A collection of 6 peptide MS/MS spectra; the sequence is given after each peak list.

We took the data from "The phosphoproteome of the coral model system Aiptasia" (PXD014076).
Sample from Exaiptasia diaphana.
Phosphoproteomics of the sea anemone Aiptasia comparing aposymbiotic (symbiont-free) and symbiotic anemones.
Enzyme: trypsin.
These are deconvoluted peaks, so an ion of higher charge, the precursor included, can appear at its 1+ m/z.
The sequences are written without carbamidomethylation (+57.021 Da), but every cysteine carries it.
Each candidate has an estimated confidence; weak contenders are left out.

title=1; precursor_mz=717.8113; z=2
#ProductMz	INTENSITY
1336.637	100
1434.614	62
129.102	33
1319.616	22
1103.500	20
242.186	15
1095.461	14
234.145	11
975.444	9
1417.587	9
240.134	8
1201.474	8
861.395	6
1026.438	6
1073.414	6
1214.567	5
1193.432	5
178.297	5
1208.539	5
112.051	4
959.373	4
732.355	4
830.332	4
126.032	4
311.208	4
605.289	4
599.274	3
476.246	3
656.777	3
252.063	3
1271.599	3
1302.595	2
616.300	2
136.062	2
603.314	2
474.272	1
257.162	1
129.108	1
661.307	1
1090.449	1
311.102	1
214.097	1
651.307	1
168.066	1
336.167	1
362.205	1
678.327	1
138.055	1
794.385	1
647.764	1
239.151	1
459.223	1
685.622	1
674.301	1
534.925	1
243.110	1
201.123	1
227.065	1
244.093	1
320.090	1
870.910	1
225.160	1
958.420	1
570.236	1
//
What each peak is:
b2-NH3 225.160
y2 234.145
b2 242.186
b3-H3PO4 311.208
y3 362.205
y4-NH3 459.223
b4-H3PO4 474.272
y4 476.246
b5-H3PO4 603.314
y5 605.289
b10-H3PO4++ 616.300
b10-NH3++ 656.777
b6-H3PO4 732.355
b6 830.332
b7-H3PO4 861.395
b7 959.373
b8-H3PO4 975.444
y8 1026.438
b8 1073.414
y9-H3PO4 1095.461
b9-H3PO4 1103.500
y9 1193.432
b9 1201.474
y10-H3PO4 1208.539
precursor 1434.614
Proposed peptide: KLS[+79.9663]YEEENQKS (99%)
PTMs: phosphorylation on S3 | Mass error: +0.3 ppm | Source protein: Cytidine and dCMP deaminase domain-containing protein 1 (A0A913XGL7) | Protein positions: 417-427 | Measured neutral mass: 1433.608 Da

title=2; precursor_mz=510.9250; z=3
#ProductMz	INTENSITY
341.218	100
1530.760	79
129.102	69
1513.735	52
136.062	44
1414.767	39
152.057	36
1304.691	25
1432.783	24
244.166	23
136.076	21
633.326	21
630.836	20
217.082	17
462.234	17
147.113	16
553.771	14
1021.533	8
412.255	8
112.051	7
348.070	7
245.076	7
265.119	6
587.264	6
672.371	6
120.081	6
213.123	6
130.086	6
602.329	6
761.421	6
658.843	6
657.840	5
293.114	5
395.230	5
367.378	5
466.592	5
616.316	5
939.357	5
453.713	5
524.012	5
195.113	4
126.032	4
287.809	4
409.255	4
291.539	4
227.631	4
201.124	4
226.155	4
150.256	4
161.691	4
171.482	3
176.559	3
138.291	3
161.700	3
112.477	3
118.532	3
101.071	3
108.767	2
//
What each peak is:
y1-H2O 129.102
y1-NH3 130.086
imm. Y 136.076
y1 147.113
b2-NH3 213.123
y2-H2O 226.155
y2 244.166
y3 341.218
b4-H3PO4 412.255
b9-NH3++ 587.264
y10-H3PO4++ 602.329
y5 633.326
b6-H3PO4 672.371
y6 761.421
y8 1021.533
y11-H3PO4 1304.691
precursor 1530.760
Proposed peptide: KTS[+79.9663]LPYKYEPPK (98%)
PTMs: phosphorylation on S3 | Mass error: +0.0 ppm | Measured neutral mass: 1529.753 Da

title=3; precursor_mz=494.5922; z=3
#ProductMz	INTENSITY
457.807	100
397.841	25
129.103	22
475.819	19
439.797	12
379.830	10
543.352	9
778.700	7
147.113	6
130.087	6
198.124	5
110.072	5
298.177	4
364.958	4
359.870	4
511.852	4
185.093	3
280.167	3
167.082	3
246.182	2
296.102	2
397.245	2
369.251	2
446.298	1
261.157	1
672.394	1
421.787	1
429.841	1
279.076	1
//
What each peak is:
y1-H2O 129.103
y1-NH3 130.087
y1 147.113
b2-H3PO4 198.124
y2 246.182
b2-NH3 279.076
b2 296.102
y4 446.298
y5 543.352
y6 672.394
Proposed peptide: KS[+79.9663]PTTSKEPSLVK (90%)
PTMs: phosphorylation on S2 | Mass error: +0.6 ppm | Measured neutral mass: 1480.755 Da

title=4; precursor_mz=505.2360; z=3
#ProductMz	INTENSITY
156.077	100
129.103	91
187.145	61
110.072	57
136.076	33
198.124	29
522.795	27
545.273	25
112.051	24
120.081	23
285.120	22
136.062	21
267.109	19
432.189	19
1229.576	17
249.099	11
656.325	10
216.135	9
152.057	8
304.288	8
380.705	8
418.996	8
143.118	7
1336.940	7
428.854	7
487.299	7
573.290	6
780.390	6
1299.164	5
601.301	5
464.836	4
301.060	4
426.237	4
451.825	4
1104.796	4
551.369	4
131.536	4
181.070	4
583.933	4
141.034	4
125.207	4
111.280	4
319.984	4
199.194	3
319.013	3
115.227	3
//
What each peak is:
imm. H 110.072
imm. F 120.081
y1 156.077
a2 187.145
internal SK-H2O 198.124
internal SK 216.135
y2-H2O 267.109
y2 285.120
y6++ 380.705
y3 432.189
y4 545.273
y10-H3PO4++ 601.301
b6-H3PO4 656.325
b10 1229.576
Proposed peptide: TLS[+79.9663]KEDSKIFEH (90%) / T[+79.9663]LSKEDSKIFEH (5%)
The fragments leave the site open.
PTMs: phosphorylation on S3 | Mass error: +0.0 ppm | Source protein: Uncharacterized protein (A0A913XA82) | Protein positions: 127-138 | Measured neutral mass: 1512.686 Da

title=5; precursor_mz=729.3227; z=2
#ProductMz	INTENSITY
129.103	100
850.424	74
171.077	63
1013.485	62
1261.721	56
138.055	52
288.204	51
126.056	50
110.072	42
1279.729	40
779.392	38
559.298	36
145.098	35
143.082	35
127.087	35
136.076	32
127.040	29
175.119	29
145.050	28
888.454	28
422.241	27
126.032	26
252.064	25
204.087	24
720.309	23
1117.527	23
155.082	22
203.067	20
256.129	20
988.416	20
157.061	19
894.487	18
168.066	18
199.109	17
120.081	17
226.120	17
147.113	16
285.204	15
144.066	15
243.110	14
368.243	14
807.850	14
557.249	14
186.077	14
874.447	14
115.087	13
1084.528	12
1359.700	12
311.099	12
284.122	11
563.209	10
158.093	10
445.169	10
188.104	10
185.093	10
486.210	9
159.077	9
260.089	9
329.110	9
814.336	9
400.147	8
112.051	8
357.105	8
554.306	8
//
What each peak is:
imm. H 110.072
imm. F 120.081
y1-H2O 129.103
imm. Y 136.076
y1 147.113
b2 203.067
internal GNA 243.110
b3 260.089
b4-NH3 357.105
y4 422.241
b5 445.169
y5 559.298
y7 779.392
y8 850.424
y9 1013.485
y10 1084.528
Proposed peptide: SDGNAYAGYHGAFK (99%)
PTMs: none | Mass error: -4.3 ppm | Source protein: Transferrin-like domain-containing protein (A0A913YRB0) | Protein positions: 203-216 | Measured neutral mass: 1456.631 Da

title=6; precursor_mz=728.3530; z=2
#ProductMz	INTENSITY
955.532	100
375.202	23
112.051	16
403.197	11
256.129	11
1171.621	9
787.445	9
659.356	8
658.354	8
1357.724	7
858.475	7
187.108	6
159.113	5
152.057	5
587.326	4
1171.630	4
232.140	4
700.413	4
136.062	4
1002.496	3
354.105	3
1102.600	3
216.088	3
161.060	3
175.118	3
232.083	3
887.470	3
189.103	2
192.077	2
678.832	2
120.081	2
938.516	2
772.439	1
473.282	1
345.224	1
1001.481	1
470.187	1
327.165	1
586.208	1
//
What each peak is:
imm. F 120.081
a2 159.113
y1 175.118
b2 187.108
y2 232.140
b3-H3PO4 256.129
y3 345.224
b3 354.105
b4-H3PO4 403.197
y4 473.282
y5 587.326
y6 700.413
y7 787.445
y8 858.475
y9-NH3 938.516
y9 955.532
y10 1102.600
y11-H3PO4 1171.621
Proposed peptide: SVS[+79.9663]FPASLNQIGR (98%)
PTMs: phosphorylation on S3 | Mass error: -0.3 ppm | Source protein: Uncharacterized protein (A0A913Y3Y4) | Protein positions: 279-291 | Measured neutral mass: 1454.691 Da